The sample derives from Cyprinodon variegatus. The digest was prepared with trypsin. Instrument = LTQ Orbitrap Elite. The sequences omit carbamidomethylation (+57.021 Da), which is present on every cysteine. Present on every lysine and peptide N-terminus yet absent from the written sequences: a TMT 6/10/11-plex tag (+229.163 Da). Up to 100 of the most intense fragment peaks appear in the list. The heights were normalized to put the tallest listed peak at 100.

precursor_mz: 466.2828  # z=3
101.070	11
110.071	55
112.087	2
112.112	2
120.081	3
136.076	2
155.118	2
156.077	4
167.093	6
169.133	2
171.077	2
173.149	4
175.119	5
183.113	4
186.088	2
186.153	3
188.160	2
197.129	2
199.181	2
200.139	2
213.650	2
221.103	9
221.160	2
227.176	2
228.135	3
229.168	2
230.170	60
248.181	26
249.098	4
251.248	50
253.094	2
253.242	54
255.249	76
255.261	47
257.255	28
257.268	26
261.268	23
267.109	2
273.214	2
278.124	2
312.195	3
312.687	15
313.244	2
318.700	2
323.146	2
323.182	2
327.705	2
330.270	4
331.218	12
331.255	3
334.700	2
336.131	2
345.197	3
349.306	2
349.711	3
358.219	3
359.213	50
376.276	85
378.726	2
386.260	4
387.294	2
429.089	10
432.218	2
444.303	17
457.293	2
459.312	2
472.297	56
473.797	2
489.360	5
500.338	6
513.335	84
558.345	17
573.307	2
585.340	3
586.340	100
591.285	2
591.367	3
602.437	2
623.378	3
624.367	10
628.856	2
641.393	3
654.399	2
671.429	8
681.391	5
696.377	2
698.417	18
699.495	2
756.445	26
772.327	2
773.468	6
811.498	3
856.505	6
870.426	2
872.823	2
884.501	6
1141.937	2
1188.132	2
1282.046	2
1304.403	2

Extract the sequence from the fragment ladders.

Precursor (3+) at m/z 466.2828: neutral mass 1395.827 Da.

y series from the C-terminal end, starting value H2O + H+ (19.018):
y1 376.276: +357.258 = K(+229.16)
y2 513.335: +137.059 = H
y3 641.393: +128.058 = Q
y4 698.417: +57.024 = G
y5 811.498: +113.081 = L/I
End of the y ladder to MH+: 585.34 = residues left unassigned

b-ion ladder, read starting at the N-terminus, from a single proton (1.007):
b1 359.213: +358.206 = E with the terminal +229.16
b2 472.297: +113.084 = L/I
b3 586.340: +114.043 = N
b5 756.445: +170.105 = a gap, perhaps A + V, or G + L/I
b6 884.501: +128.056 = Q
Spacing between the final b ion and MH+ minus water: 494.32 = a gap, perhaps H + K(+229.16)

This spectrum was matched to ELNLGQHK, which has a computed mass of 1395.824 Da. Caveat: nothing in these steps tells L from I.

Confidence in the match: 99%
Explained peaks:
Imm-Q 101.070
Imm-H 110.071
int. GQ 186.088
int. LN-CO 200.139
int. LN 228.135
intact tag 230.170
y3-NH3²⁺ 312.687
int. GQH 323.146
a1 331.218
y4²⁺ 349.711
b1 359.213
y1 376.276
a2 444.303
b2 472.297
y2 513.335
a3 558.345
b3 586.340
y3-NH3 624.367
y3 641.393
y4-NH3 681.391
y4 698.417
b5 756.445
y5 811.498
a6 856.505
b6 884.501